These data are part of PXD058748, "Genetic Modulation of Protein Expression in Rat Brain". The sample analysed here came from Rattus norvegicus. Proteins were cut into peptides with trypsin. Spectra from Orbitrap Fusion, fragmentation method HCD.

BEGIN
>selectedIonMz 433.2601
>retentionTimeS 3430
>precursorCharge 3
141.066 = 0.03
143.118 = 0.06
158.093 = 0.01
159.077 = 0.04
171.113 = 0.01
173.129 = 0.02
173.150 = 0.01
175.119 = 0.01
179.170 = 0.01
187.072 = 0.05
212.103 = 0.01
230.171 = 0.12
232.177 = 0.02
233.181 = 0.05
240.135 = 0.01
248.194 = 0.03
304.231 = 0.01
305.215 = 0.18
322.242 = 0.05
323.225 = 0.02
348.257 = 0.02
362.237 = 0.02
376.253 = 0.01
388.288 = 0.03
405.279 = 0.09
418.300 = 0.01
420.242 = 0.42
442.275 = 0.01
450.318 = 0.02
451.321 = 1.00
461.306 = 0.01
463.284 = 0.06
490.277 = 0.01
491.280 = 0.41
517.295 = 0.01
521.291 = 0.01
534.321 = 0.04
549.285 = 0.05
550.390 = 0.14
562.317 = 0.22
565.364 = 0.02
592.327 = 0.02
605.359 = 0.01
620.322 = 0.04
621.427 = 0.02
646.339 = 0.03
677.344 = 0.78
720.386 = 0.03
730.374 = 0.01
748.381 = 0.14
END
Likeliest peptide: [+304.2071]-DAADAVK[+304.2071] - 99%
Mods: a TMTpro tag on the N-terminus and a TMTpro tag on K7
Calculated mass: 1296.7535 Da
Error: +3.9 ppm
Explained intensity: 81%
Bond coverage: 6 of 6
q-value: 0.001
Protein: Calcium/calmodulin-dependent protein kinase type IV (Camk4, P13234)
Protein positions: 136-142
Species: Rattus norvegicus
Fragment assignments: 143.118 int. AV-CO | 159.077 int. AD-CO | 171.113 int. AV | 187.072 int. AD | 305.215 whole tag | 420.242 b1 | 451.321 y1 | 463.284 a2 | 491.280 b2 | 534.321 a3 | 550.390 y2 | 562.317 b3 | 621.427 y3 | 677.344 b4 | 720.386 a5 | 730.374 b5-H2O | 748.381 b5